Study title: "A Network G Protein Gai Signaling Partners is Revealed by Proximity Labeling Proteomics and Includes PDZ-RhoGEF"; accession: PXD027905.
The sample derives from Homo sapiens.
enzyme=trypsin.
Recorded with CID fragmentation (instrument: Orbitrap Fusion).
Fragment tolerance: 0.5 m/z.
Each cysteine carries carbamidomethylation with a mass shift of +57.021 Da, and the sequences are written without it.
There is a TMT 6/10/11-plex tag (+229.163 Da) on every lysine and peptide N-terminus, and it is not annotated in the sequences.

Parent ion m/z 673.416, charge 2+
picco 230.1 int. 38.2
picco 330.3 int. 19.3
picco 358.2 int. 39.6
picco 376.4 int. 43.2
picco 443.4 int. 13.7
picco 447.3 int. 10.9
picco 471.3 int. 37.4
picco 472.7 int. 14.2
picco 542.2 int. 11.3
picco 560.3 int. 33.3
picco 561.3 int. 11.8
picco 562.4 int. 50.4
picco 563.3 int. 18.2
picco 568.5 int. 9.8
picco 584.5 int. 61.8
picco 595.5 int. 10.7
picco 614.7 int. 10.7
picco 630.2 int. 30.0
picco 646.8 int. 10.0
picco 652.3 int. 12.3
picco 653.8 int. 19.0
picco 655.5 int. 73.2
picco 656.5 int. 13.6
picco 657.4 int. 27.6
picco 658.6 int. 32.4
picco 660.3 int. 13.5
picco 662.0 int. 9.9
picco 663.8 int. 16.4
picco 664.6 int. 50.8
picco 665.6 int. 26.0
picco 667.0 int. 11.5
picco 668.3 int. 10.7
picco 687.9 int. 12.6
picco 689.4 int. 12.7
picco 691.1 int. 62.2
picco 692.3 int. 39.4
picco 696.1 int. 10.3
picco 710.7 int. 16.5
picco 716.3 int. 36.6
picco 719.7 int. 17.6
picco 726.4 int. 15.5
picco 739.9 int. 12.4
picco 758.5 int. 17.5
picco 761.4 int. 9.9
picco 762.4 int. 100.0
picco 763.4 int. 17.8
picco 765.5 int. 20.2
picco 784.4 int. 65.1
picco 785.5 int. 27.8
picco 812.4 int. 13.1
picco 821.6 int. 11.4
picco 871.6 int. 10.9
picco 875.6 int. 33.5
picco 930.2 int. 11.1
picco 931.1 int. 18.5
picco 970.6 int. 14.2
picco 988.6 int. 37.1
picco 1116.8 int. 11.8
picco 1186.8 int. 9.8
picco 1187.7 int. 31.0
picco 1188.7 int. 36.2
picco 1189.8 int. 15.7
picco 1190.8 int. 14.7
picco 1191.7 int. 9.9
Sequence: QLIAEWK [high]
Modified residues: only the fixed ones | Molecular formula: C58[13C]8H106N12[15N]2O15 | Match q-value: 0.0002 | Source protein: Thyroid receptor-interacting protein 11 (TRIP11, Q15643) | Position in protein: 1700-1706 | Species: Homo sapiens | Neutral mass: 1344.817 Da
Ions assigned: a1 = 330.3 | b1 = 358.2 | y1 = 376.4 | a2 = 443.4 | b2 = 471.3 | y2 = 562.4 | y2 iso1 = 563.3 | b3 = 584.5 | b4 = 655.5 | b4 iso1 = 656.5 | p-H2O 2+ = 664.6 | y4 = 762.4 | y4 iso1 = 763.4 | b5 = 784.4 | b5 iso1 = 785.5 | y5 = 875.6 | b6 = 970.6 | y6 = 988.6